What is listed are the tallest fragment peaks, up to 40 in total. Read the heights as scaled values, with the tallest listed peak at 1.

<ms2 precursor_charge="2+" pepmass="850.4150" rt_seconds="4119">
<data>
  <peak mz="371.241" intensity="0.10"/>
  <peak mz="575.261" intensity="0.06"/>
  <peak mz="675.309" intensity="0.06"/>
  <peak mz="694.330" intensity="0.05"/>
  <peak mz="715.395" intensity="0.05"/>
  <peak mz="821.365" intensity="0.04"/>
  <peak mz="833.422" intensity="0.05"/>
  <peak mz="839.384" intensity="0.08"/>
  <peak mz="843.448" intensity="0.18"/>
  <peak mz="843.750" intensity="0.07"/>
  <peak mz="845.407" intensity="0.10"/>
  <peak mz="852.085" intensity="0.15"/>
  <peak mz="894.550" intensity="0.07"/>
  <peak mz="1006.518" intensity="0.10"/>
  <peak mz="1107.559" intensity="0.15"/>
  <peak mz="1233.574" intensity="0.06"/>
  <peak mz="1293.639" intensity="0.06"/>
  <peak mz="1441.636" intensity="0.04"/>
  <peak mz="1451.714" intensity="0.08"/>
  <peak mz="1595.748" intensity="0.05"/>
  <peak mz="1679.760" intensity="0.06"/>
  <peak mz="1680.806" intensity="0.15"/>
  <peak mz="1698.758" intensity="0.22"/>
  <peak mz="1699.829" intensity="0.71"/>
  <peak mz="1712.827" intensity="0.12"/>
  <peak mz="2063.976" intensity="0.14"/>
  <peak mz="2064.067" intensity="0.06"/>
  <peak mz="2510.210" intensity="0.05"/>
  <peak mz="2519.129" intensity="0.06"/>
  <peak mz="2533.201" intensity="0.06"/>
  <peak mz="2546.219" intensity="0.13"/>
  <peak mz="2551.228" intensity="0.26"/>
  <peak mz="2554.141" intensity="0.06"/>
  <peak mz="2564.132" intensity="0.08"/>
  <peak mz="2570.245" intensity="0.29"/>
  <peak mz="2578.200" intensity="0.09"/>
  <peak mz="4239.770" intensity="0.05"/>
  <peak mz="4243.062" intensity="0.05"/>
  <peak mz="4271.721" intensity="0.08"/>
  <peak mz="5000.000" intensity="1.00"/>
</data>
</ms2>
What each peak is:
371.241,y_3 +PVR
715.395,y_6 +AC[+57.0215]I
843.448,y_7 +Q
1006.518,y_8 +Y
1107.559,y_9 +T
1293.639,y_10 +W
1451.714,y_12 +GT
694.330,b_6
575.261,b_5-H2O
839.384,b_7-H2O
1699.829,parent
First choice: TFGTWTYQAC[+57.0215]IPVR
Estimated probability: 0.80
Close rivals: TFGTWTYQAC[+57.0215]LPVR, 0.15
The sequence fits with Ile and with Leu.
Precursor neutral mass: 1698.815 Da

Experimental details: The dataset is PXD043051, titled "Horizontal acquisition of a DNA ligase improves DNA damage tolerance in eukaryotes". Sample species: Adineta vaga. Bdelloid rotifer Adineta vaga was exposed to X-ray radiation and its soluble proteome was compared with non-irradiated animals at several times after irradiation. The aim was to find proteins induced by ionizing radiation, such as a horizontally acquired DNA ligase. Recorded for this sample: material: whole animal soluble protein extract. Enzyme: trypsin. Instrument: timsTOF Pro.